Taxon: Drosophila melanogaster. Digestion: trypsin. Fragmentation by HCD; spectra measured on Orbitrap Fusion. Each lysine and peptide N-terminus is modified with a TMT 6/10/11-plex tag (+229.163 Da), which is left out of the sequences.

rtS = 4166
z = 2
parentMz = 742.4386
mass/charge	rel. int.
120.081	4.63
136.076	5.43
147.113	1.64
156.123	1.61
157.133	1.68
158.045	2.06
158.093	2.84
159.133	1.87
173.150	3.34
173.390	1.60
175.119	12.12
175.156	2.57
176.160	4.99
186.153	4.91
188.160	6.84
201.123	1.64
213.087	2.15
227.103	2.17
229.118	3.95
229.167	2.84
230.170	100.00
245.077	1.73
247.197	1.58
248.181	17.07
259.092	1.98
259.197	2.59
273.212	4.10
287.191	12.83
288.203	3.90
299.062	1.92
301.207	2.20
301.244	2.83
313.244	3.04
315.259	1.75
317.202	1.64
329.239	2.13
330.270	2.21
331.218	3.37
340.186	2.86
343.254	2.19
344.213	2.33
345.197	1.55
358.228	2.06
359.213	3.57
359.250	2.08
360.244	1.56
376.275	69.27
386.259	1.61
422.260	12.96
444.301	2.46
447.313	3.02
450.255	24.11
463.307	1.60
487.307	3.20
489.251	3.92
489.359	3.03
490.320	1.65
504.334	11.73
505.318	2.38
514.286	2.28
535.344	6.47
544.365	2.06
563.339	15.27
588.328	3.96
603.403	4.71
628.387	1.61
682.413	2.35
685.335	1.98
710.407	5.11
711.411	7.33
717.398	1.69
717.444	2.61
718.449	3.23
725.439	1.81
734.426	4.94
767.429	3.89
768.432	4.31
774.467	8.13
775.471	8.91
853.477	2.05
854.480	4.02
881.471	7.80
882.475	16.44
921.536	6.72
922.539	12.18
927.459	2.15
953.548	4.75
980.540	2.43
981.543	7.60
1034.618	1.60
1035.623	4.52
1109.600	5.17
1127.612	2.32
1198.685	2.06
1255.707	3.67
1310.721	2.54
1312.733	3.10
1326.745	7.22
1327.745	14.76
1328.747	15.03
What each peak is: 376.275 -> y1+ +K, 504.334 -> y2+ +Q, 603.403 -> y3+ +V, 717.444 -> y4+ +N, 774.467 -> y5+ +G, 921.536 -> y6+ +F, 1034.618 -> y7+ +I, 287.191 -> b1+ +G, 450.255 -> b2+ +Y, 563.339 -> b3+ +I, 710.407 -> b4+ +F, 767.429 -> b5+ +G, 881.471 -> b6+ +N, 980.540 -> b7+ +V, 359.250 -> y1-NH3+, 487.307 -> y2-NH3+, 259.197 -> a1+, 422.260 -> a2+, 535.344 -> a3+, 682.413 -> a4+, 853.477 -> a6+, 120.081 -> imm. F, 136.076 -> imm. Y, 230.170 -> whole tag
Sequence: GYIFGNVQK (high)
Theoretical neutral mass: 1482.8600 Da
Error: +1.8 ppm
Share of listed intensity explained: 51%
Bond coverage: 8 of 8
Protein: GH16255p (jeb, Q95NU8)
Position in protein: 175-183
Precursor neutral mass: 1482.863 Da
Order not fixed by the main ion series: none